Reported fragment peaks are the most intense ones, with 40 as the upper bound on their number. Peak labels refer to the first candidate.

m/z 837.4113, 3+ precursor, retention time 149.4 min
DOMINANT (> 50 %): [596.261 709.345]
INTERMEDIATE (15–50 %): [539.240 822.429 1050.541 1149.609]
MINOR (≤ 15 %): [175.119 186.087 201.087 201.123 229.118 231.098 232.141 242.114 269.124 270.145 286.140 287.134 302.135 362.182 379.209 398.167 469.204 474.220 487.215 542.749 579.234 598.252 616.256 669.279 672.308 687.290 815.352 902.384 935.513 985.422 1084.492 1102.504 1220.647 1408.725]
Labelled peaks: 175.119 = y1 +R, 232.141 = y2 +G, 379.209 = y3 +F, 539.240 = y4 +C(cam), 596.261 = y5 +G, 709.345 = y6 +L, 822.429 = y7 +L, 935.513 = y8 +L, 1050.541 = y9 +D, 1149.609 = y10 +V, 1220.647 = y11 +A, 1408.725 = y13 +ST, 186.087 = b2 +GQ, 287.134 = b3 +T, 487.215 = b5 +EA, 616.256 = b6 +E, 687.290 = b7 +A, 815.352 = b8 +Q, 902.384 = b9 +S, 1102.504 = b11 +TV, 362.182 = y3-NH3, 579.234 = y5-NH3, 269.124 = b3-H2O, 398.167 = b4-H2O, 469.204 = b5-H2O, 598.252 = b6-H2O, 669.279 = b7-H2O, 985.422 = b10-H2O, 1084.492 = b11-H2O, 201.087 = internal EA, 201.123 = internal TV, 229.118 = internal DL, 231.098 = internal TE, 286.140 = internal AVD, 302.135 = internal TEA
Matches:
- GQTEAEAQSTVSTAVDLLLGC(cam)FGR | secure
PTMs: carbamidomethylation on C21
Calculated mass: 2509.2119 Da
Precursor mass error: +0.1 ppm
Share of listed intensity explained: 95%
Cleavages seen: 19 of 23
Species: Dicentrarchus labrax
Precursor neutral mass: 2509.212 Da
Order not fixed by the main ion series: G1-Q2, E4-A5, T10-V11, S12-T13

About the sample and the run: The specimen is from Dicentrarchus labrax. Sample conditions: material: liver; time: 85 days of feeding. Cleaved with trypsin. Spectra from Q Exactive.